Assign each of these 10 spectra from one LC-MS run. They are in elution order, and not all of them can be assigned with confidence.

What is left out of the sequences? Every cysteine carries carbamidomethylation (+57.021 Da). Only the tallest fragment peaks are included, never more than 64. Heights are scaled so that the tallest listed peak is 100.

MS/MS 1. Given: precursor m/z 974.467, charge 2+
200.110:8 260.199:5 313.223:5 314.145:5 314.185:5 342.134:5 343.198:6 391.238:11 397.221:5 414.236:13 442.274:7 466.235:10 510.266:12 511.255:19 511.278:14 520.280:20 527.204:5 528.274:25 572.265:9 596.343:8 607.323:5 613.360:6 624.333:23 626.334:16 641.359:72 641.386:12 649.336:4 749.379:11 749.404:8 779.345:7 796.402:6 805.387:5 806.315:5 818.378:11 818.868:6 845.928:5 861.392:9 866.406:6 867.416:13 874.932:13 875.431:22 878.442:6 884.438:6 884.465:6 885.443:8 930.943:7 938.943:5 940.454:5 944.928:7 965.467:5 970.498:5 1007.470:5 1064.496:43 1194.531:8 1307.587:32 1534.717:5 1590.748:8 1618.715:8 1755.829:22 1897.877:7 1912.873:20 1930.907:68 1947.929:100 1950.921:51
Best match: no peptide assigned

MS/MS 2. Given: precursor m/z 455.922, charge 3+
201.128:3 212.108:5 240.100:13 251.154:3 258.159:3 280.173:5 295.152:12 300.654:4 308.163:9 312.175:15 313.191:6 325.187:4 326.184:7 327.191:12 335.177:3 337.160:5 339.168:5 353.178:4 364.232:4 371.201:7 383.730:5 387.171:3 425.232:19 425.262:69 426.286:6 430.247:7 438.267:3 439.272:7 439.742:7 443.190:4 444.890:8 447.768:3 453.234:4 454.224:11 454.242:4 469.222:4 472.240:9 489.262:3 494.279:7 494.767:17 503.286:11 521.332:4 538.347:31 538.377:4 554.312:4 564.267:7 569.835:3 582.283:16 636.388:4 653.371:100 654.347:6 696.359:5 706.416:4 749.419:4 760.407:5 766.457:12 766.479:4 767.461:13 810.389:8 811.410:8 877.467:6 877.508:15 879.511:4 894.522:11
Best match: unknown

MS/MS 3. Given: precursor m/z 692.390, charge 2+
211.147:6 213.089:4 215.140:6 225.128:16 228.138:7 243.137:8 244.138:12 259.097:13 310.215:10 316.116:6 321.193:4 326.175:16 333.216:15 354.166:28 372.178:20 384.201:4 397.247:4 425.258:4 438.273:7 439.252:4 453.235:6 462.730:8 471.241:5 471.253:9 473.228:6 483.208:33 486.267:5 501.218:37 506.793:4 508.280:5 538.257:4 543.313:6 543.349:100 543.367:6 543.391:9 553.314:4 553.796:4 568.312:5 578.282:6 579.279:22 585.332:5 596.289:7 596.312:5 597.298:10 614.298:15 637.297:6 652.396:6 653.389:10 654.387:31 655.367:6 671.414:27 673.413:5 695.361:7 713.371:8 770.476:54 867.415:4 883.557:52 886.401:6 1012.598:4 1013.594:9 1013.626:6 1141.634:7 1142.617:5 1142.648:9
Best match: not identified

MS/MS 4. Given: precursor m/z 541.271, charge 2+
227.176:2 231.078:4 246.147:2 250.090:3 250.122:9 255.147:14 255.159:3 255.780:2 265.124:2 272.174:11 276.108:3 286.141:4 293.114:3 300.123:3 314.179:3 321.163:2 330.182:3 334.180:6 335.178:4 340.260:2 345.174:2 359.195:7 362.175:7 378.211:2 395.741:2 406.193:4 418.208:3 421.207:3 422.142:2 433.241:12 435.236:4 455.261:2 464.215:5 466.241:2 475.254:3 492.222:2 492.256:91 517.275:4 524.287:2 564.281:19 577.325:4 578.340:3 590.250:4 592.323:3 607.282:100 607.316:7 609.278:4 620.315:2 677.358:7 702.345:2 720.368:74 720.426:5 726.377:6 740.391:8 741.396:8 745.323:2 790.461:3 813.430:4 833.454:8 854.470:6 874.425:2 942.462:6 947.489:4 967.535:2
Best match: [Formyl]-GYLIDGYPR
Match probability: 85%
Molecular formula: C50H72N12O15 | Cleavages seen: 6 of 8 | Stretches of unproven order: G1-Y2, P8-R9
Labelled peaks:
* 607.282 = y5+
* 492.256 = y4+
* 720.368 = y6+
* 255.147 = y2-NH3+
* 272.174 = y2+
* 833.454 = y7+
* 362.175 = b3+
* 334.180 = a3+
* 286.141 = int(IDG)
* 590.250 = y5-NH3+
* 231.078 = b2-H2O+
* 435.236 = y3+
* 475.254 = b4+
* 418.208 = y3-NH3+
* 702.345 = y6-H2O+
* 227.176 = int(LI)

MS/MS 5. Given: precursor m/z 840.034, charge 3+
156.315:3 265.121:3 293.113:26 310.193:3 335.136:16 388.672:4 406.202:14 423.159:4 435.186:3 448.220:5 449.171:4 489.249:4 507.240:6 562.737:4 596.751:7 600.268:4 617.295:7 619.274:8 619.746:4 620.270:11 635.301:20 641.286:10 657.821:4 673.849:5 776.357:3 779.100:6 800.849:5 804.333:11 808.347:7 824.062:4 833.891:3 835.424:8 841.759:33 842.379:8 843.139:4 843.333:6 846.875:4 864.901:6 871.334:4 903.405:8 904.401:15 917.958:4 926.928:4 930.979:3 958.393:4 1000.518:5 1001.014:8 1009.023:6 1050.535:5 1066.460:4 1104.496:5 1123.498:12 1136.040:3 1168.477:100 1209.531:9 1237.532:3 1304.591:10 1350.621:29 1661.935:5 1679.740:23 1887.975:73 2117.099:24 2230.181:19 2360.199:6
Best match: MHSIN[Deamidated]GYVYGNLPDLSM[Oxidation]CMGNK
Match probability: 40%
Alternative assignments: MHSIN[Deamidated]GYVYGNLPDLSMCM[Oxidation]GNK (30%)
Labelled peaks under the best match:
* 1168.477 = y10+
* 1350.621 = b12+
* 335.136 = int(YGN)
* 1123.498 = b10+
* 804.333 = b7+
* 641.286 = y11++
* 1209.531 = a11+
* 903.405 = b8+
* 619.274 = b11++
* 808.347 = y14++
* 448.220 = int(YGNL)
* 1066.460 = b9+
* 1237.532 = b11+
* 435.186 = int(N[Deamidated]GYV)

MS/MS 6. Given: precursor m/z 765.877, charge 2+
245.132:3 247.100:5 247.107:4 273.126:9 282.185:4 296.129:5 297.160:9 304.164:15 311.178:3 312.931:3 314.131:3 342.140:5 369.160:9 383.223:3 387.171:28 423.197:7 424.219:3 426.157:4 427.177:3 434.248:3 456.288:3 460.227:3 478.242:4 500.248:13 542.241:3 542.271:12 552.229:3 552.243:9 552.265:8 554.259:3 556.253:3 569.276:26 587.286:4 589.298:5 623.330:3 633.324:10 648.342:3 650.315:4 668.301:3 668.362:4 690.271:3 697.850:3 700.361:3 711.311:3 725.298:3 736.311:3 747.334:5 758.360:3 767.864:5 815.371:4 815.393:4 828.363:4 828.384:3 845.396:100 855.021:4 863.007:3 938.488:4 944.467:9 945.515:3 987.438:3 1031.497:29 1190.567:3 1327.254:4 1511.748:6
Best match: [Formyl]-MINLSVPDTIDER
Match probability: 85%
Molecular formula: C64H107N17O24S | Cleavages seen: 7 of 12 | Stretches of unproven order: M1-I2, P7-D8, T9-D11, E12-R13
Labelled peaks:
* 845.396 = y7+
* 1031.497 = y9+
* 387.171 = b3+
* 569.276 = b5-H2O+
* 304.164 = y2+
* 500.248 = b4+
* 633.324 = y5+
* 944.467 = y8+
* 273.126 = b2+
* 369.160 = b3-H2O+
* 423.197 = y7++
* 828.363 = y7-NH3+
* 587.286 = b5+
* 542.241 = int(PDTID)
* 245.132 = a2+

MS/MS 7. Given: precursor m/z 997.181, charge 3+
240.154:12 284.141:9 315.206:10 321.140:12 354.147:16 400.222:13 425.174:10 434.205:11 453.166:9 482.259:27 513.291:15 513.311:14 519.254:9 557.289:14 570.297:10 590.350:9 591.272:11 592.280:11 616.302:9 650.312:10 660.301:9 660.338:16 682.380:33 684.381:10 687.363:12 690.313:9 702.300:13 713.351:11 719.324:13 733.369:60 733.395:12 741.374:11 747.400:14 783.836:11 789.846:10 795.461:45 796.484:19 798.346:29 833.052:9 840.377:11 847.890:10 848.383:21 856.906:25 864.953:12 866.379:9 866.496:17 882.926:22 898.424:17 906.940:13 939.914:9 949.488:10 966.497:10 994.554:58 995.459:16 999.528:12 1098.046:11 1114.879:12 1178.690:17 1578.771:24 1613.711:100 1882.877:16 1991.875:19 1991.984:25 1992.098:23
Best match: KQQNAYGGFSSTQDTVVALQALSLYATK
Match probability: 90%
Molecular formula: C132H209N35O44 | Cleavages seen: 11 of 27 | Stretches of unproven order: K1-A5, G7-T15, S23-L24, Y25-K28
Labelled peaks:
* 1613.711 = b15+
* 733.369 = b6+
* 994.554 = y9+
* 795.461 = y7+
* 682.380 = y6+
* 798.346 = b15-H2O++
* 482.259 = y4+
* 856.906 = b16++
* 848.383 = b16-NH3++
* 866.496 = y8+
* 1178.690 = y11+
* 1882.877 = b18+
* 1098.046 = b21++
* 570.297 = b5+
* 847.890 = b16-H2O++
* 690.313 = b13-H2O++

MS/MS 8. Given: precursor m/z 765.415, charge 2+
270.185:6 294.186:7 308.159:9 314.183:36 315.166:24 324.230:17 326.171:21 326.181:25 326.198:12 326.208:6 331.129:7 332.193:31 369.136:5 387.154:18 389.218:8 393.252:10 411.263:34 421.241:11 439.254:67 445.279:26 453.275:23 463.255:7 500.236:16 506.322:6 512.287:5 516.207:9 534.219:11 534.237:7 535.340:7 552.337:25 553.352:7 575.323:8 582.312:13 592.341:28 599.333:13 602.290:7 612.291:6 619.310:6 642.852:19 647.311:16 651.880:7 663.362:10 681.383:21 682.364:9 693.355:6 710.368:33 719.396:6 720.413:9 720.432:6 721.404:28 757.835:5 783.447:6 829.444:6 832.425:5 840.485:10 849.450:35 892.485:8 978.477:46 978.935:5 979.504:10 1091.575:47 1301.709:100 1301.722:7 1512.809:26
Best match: [Formyl]-ISPLLEEQFLQGK
Match probability: 90%
Molecular formula: C70H112N16O22 | Cleavages seen: 9 of 12 | Stretches of unproven order: I1-S2, Q11-K13
Labelled peaks:
* 1301.709 = y11+
* 439.254 = b4+
* 1091.575 = y9+
* 978.477 = y8+
* 314.183 = y3-H2O+
* 849.450 = y7+
* 411.263 = a4+
* 710.368 = int(PLLEEQ)
* 332.193 = y3+
* 592.341 = y5+
* 445.279 = y4+
* 552.337 = b5+
* 315.166 = y3-NH3+
* 326.171 = b3+
* 681.383 = b6+
* 642.852 = y11-NH3++
* 387.154 = int(EEQ)
* 324.230 = int(PLL)
* 500.236 = int(LEEQ)
* 582.312 = int(PLLEE)
* 421.241 = b4-H2O+
* 534.219 = int(EEQF)
* 663.362 = b6-H2O+
* 308.159 = b3-H2O+
* 720.413 = y6+
* 575.323 = y5-NH3+
* 389.218 = int(QFL)
* 832.425 = y7-NH3+

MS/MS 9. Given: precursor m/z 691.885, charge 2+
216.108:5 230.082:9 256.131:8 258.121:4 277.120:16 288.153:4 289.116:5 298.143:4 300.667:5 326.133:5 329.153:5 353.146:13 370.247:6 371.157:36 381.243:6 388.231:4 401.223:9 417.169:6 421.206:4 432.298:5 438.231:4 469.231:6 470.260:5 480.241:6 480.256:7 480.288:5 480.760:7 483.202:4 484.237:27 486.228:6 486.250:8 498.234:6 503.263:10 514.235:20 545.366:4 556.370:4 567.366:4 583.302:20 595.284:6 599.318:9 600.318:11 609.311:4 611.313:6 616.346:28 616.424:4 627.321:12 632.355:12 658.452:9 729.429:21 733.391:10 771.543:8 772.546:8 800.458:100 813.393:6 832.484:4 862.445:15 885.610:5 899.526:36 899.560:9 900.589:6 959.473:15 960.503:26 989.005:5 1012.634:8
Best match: [Formyl]-LDNLVAILDVNR
Match probability: 85%
Molecular formula: C60H103N17O20 | Cleavages seen: 7 of 11 | Stretches of unproven order: L1-N3, V10-R12
Labelled peaks:
* 800.458 = y7+
* 371.157 = b3+
* 899.526 = y8+
* 616.346 = y5+
* 484.237 = b4+
* 729.429 = y6+
* 583.302 = b5+
* 353.146 = b3-H2O+
* 503.263 = y4+
* 599.318 = y5-NH3+
* 1012.634 = y9+
* 486.228 = y4-NH3+
* 388.231 = y3+

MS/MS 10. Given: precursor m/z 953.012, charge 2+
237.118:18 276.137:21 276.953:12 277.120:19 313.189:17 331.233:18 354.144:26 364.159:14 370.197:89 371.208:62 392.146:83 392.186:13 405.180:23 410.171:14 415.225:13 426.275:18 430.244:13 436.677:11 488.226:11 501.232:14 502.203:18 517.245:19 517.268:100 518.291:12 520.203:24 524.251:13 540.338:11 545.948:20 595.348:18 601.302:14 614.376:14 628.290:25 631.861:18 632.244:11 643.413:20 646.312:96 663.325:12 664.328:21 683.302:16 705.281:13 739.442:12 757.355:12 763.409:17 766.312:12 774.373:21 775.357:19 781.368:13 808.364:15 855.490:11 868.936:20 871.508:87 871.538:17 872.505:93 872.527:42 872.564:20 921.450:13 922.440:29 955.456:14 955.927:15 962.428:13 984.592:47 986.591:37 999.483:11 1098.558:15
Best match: [Formyl]-LLDFEQFLPMLQAIAK
Match probability: 90%
Molecular formula: C90H141N19O24S | Cleavages seen: 8 of 15 | Stretches of unproven order: L1-D3, P9-M10, L11-A13, I14-K16
Labelled peaks:
* 517.268 = b4+
* 646.312 = b5+
* 872.505 = y8+ isotope
* 370.197 = b3+
* 871.508 = y8+
* 392.146 = int(DFE)
* 984.592 = y9+
* 628.290 = b5-H2O+
* 520.203 = int(DFEQ)
* 405.180 = int(FEQ)
* 774.373 = b6+
* 643.413 = y6+
* 426.275 = int(LQAI)
* 331.233 = y3+
* 313.189 = int(LQA)
* 921.450 = b7+
* 757.355 = b6-NH3+

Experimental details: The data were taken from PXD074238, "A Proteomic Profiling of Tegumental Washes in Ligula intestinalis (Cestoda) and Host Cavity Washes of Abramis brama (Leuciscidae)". The study characterises the host–parasite interface between Ligula intestinalis plerocercoids and their fish host, the common bream. Proteomes of tegumental washes from the parasite surface and of body cavity washes from infected and uninfected bream were compared, with each sample run in duplicate. Recorded for this sample: extract: PBS wash with protease inhibitors. Proteolytic enzyme: trypsin. Instrument: timsTOF Pro.